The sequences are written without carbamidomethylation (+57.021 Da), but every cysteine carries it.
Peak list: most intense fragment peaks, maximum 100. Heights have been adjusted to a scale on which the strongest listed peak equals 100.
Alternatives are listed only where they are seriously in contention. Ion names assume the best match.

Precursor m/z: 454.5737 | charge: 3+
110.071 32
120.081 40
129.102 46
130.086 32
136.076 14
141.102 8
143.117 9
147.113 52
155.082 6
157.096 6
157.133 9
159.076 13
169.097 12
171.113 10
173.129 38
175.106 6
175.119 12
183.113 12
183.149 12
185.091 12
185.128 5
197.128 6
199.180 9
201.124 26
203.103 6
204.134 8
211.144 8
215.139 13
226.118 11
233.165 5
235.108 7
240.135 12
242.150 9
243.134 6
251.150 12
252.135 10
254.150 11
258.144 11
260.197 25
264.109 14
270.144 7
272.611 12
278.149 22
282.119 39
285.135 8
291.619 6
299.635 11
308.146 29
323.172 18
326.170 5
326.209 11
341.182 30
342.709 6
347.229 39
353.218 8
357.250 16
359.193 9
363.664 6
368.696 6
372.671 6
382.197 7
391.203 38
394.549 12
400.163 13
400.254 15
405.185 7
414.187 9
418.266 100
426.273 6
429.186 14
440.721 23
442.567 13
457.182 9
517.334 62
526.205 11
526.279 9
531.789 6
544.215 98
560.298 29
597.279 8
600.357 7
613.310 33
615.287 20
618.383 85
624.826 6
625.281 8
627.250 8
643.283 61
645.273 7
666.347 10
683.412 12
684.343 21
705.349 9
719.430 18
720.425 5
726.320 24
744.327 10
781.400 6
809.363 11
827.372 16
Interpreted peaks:
ion	m/z
y1	147.113
y2	260.197
y3	347.229
y4	418.266
y5	517.334
y6	618.383
y7	719.430
b3	282.119
b4	429.186
b5	544.215
b5++	272.611
b6	643.283
b7	744.327
b7++	372.671
y1-H2O	129.102
y1-NH3	130.086
y4-H2O	400.254
y4-NH3++	201.124
b3-H2O	264.109
b5-H2O	526.205
b7-H2O	726.320
b7-H2O++	363.664
b8-H2O	827.372
b8-H2O++	414.187
a6	615.287
int VA-CO	143.117
int AS	159.076
int VA	171.113
int TT-H2O	185.091
int TT	203.103
int VAS-H2O	240.135
int VAS	258.144
int HF	285.135
int TVAS	359.193
int HFD	400.163
int GHFD	457.182
immonium H	110.071
immonium F	120.081
Match: SGHFDVTTVASIK - 99%
Formula: C60H96N16O20; Mass error: +0.4 ppm; Explained intensity: 58%; Precursor neutral mass: 1360.699 Da

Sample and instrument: Recorded for this sample: run type: standard. Acquired with HCD fragmentation. Material: synthetic peptides.